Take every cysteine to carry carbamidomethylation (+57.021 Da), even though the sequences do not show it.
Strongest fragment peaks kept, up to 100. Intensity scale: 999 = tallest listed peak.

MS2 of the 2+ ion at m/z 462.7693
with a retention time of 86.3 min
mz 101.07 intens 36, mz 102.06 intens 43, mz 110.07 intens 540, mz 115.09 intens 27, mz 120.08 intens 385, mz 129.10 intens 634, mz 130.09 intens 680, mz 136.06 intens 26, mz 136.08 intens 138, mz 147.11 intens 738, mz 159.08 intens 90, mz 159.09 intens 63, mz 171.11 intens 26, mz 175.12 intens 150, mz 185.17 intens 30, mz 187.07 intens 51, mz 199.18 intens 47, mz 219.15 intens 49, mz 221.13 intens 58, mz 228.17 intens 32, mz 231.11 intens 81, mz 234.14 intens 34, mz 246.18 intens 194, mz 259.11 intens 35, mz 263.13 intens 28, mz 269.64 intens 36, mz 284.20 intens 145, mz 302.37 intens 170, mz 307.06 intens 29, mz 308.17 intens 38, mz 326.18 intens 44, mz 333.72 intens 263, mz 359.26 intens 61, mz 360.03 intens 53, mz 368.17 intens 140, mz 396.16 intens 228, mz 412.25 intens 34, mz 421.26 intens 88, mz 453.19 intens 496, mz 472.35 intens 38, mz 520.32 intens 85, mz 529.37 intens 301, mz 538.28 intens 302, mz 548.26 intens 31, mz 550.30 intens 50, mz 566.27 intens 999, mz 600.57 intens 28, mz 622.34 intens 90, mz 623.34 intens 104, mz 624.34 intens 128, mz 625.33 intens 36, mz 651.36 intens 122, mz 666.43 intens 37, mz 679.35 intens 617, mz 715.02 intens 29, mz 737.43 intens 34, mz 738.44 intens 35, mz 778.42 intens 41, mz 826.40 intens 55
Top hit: [Gln->pyro-Glu]-QFHGLLVK
Est. probability: 0.99
Modifications: cyclisation to pyroglutamate on the N-terminus; Elemental formula: C45H69N11O10; Calculated mass: 923.5229 Da; Precursor error: +1.3 ppm; Explained intensity: 80%; Backbone bonds with an ion: 6 of 7; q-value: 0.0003; Residues the ladder does not order: Q1-F2
Peak labels: 101.07 (Q immonium), 110.07 (H immonium), 120.08 (F immonium), 129.10 (y1-H2O), 130.09 (y1-NH3), 147.11 (y1), 171.11 (internal GL), 228.17 (y2-H2O), 231.11 (a2), 246.18 (y2), 259.11 (b2), 284.20 (internal GLL), 308.17 (internal HGL), 333.72 (y6++), 359.26 (y3), 368.17 (a3), 396.16 (b3), 421.26 (internal HGLL), 453.19 (b4), 472.35 (y4), 529.37 (y5), 538.28 (a5), 548.26 (b5-H2O), 566.27 (b5), 651.36 (a6), 666.43 (y6), 679.35 (b6), 778.42 (b7)

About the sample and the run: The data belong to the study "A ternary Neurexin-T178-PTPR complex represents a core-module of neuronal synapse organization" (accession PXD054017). The study's record names Mus musculus and Rattus norvegicus. Sample conditions: material: brain membrane fraction; treatment: none (input membranes); method: Q Exactive HF-X, HCD top25. Digestion protease: trypsin. Fragmentation = HCD.